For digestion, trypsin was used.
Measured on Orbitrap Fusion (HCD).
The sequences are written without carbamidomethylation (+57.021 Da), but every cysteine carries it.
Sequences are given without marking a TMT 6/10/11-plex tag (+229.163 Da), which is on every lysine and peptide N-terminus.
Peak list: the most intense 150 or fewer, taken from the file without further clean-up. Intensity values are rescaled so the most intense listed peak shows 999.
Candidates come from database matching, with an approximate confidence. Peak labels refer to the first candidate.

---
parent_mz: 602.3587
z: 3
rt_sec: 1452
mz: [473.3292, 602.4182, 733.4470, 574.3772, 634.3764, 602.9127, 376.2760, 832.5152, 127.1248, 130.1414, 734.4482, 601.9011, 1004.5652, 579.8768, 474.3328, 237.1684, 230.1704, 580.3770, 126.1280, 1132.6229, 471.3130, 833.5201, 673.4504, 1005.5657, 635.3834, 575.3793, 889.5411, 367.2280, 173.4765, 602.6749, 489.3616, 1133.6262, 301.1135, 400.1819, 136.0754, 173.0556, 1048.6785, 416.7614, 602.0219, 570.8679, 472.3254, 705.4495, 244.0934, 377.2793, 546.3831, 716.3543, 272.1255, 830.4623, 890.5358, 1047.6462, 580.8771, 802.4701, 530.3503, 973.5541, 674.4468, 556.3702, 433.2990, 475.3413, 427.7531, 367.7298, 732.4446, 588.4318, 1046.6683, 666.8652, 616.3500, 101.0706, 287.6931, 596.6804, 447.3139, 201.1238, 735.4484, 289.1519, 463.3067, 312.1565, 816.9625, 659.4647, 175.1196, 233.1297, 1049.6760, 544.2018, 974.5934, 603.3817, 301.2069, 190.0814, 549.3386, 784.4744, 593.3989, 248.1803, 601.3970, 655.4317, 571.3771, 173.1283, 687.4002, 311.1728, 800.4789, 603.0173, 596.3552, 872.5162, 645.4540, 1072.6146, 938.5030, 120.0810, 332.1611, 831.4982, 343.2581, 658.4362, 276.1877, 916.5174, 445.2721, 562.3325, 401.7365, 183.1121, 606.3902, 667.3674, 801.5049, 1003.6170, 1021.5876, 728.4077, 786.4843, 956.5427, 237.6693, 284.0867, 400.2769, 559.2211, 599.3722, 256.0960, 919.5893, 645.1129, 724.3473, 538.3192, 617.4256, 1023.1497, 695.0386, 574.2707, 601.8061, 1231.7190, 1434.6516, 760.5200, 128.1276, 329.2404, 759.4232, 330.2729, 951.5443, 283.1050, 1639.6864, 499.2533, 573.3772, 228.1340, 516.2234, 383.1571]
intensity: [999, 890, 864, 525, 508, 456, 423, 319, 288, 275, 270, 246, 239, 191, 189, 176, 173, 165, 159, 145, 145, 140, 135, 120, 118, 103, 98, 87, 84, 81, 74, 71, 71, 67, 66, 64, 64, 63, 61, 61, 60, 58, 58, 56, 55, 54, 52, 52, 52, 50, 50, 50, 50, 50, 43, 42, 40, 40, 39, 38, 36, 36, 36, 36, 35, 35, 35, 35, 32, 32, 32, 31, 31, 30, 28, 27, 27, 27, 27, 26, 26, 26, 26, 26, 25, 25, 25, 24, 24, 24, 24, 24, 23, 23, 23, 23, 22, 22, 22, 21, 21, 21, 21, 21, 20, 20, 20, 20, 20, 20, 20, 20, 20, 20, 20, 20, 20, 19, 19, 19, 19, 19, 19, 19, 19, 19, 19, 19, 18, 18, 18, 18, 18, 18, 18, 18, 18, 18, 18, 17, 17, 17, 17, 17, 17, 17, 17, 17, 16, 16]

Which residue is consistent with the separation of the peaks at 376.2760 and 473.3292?
Subtraction gives 97.0532, which matches the residue mass of proline (P) (97.0528).

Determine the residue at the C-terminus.
Lysine (K)

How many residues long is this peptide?
Number of residues: 13.

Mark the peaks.
y1 = 376.2760; y2 = 473.3292; y2^2 = 237.1684; y3 = 574.3772; y3^2 = 287.6931; y4 = 673.4504; y5 = 801.5049; y7 = 973.5541; y8 = 1072.6146; b1 = 301.2069; b3 = 471.3130; b4 = 634.3764; b5 = 733.4470; b6 = 832.5152; b7 = 889.5411; b8 = 1004.5652; b9 = 1132.6229; y3-18 = 556.3702; y4-18 = 655.4317; y5-17 = 784.4744; a5 = 705.4495; parent-18^3 = 596.3552; parent-17^3 = 596.6804; int GD = 173.0556; int VT-28 = 173.1283; int VT-18 = 183.1121; int VT = 201.1238; int QV = 228.1340; int DQ = 244.0934; int VGD = 272.1255; int GDQ = 301.1135; int VGDQ = 400.1819; imm(Q) = 101.0706; imm(Y) = 136.0754; tag ion = 230.1704; reporter ion = 126.1280; reporter ion = 127.1248; reporter ion = 128.1276; reporter ion = 130.1414; y2^2 13C = 237.6693; y1 13C = 377.2793; y2 13C = 474.3328; y3 13C = 575.3793; b4 13C = 635.3834; b5 13C = 734.4482; b5 13C2 = 735.4484; b6 13C = 833.5201; b8 13C = 1005.5657; b9 13C = 1133.6262

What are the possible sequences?
AGIYVVGDQVTPK - very high

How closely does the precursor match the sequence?
The calculated m/z is 602.3573, so the error is +2.3 ppm.

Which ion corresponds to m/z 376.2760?
Peak at m/z 376.2760, assigned y1: the last residue (K), charge 1+.

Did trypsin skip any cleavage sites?
Zero missed sites.